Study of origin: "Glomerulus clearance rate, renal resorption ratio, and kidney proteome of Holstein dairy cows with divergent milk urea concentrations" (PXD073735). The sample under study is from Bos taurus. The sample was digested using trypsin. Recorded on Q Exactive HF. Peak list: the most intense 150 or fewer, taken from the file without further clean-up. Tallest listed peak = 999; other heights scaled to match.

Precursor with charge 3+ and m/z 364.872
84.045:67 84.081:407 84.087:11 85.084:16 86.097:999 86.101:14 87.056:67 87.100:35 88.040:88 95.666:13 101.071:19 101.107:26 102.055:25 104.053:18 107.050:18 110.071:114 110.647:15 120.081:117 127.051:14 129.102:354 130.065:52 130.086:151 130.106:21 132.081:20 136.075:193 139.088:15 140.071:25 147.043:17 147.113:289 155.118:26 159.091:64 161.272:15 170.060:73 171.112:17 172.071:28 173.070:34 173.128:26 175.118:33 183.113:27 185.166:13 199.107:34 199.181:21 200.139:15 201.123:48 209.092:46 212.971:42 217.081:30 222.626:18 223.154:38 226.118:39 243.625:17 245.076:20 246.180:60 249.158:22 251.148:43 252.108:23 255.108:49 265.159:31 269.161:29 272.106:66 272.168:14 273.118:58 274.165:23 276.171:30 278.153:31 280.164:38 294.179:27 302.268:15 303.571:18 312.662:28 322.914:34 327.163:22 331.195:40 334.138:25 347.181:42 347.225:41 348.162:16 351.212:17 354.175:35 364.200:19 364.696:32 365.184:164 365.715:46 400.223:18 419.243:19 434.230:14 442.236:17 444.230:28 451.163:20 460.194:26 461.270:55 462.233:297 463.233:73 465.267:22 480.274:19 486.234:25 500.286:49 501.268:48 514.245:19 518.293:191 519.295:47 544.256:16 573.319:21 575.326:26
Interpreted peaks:
* 147.11 = y1
* 246.18 = y2
* 347.23 = y3
* 461.27 = y4
* 518.29 = y5
* 276.17 = b2
* 462.23 = b4
* 575.33 = b5
* 129.10 = y1-18
* 130.09 = y1-17
* 222.63 = y4-17(2+)
* 500.29 = y5-18
* 501.27 = y5-17
* 400.22 = y8-18(2+)
* 101.11 = a1
* 171.11 = internal IG
* 172.07 = internal GN
* 173.13 = internal TV-28
* 183.11 = internal TV-18
* 201.12 = internal TV
* 255.11 = internal GNT-18
* 273.12 = internal GNT
* 334.14 = internal FAD
* 84.08 = immonium K-17
* 86.10 = immonium L/I
* 87.06 = immonium N
* 88.04 = immonium D
* 120.08 = immonium F
* 85.08 = immonium K-17 13C
* 87.10 = immonium L/I 13C
* 130.11 = y1-18 13C
* 463.23 = b4 13C
* 519.30 = y5 13C
Shortlist:
#1 KFADIGNTVK | near certain
Formula: C49H81N13O15; Calculated monoisotopic mass: 1091.5975 Da; Intensity explained: 62%; From protein: Uridine 5'-monophosphate synthase (UMPS, P31754); Residues: 314-323; Species: Bos taurus; Observed mass: 1091.594 Da